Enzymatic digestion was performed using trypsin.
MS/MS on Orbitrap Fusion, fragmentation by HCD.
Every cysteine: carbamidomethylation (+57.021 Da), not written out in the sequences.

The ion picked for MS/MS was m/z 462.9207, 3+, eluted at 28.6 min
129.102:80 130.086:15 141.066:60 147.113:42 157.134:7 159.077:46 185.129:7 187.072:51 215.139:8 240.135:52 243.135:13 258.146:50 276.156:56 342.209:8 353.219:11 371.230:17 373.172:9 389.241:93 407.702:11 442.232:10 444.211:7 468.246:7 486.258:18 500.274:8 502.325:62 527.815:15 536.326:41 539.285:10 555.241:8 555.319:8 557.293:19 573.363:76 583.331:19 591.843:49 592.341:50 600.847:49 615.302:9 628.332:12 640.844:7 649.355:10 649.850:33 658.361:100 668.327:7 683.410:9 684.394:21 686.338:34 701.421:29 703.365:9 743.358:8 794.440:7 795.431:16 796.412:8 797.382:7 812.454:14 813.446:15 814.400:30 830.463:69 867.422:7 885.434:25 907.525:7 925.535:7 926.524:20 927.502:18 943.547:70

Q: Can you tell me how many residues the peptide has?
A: It contains 12 residues.

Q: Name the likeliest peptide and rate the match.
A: ADEKIEQAIIEK
P(correct): 0.99
Other contenders: none

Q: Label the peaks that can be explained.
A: 129.102 y1-H2O | 130.086 y1-NH3 | 147.113 y1 | 157.134 internal AI-CO | 159.077 a2 | 185.129 internal AI | 187.072 b2 | 215.139 internal IE-CO | 243.135 internal IE | 258.146 y2-H2O | 276.156 y2 | 342.209 y6-H2O²⁺ | 371.230 y3-H2O | 373.172 internal DEK | 389.241 y3 | 407.702 b7²⁺ | 442.232 internal IEQA | 444.211 b4 | 486.258 internal DEKI | 500.274 internal EKIE | 502.325 y4 | 527.815 y9-NH3²⁺ | 536.326 y9²⁺ | 539.285 b5-H2O | 557.293 b5 | 573.363 y5 | 591.843 y10-H2O²⁺ | 592.341 y10-H2O²⁺+i | 600.847 y10²⁺ | 649.355 y11-H2O²⁺ | 649.850 y11-NH3²⁺ | 658.361 y11²⁺ | 668.327 b6-H2O | 683.410 y6-H2O | 684.394 y6-NH3 | 686.338 b6 | 701.421 y6 | 812.454 y7-H2O | 814.400 b7 | 830.463 y7 | 867.422 b8-H2O | 885.434 b8 | 925.535 y8-H2O | 926.524 y8-NH3 | 943.547 y8

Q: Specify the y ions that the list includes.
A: y1, y2, y3, y4, y5, y6, y7, y8, y9, y10 and y11.

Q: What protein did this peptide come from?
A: Elongation factor P (efp, A0A0D8FR86), residues 59 to 70.

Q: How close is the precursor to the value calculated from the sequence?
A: The error is 0.0 ppm, given a calculated m/z of 462.9207.

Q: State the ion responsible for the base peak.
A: The identity of the m/z 658.361 peak is y11²⁺: the last 11 residues (DEKIEQAIIEK), charge 2+.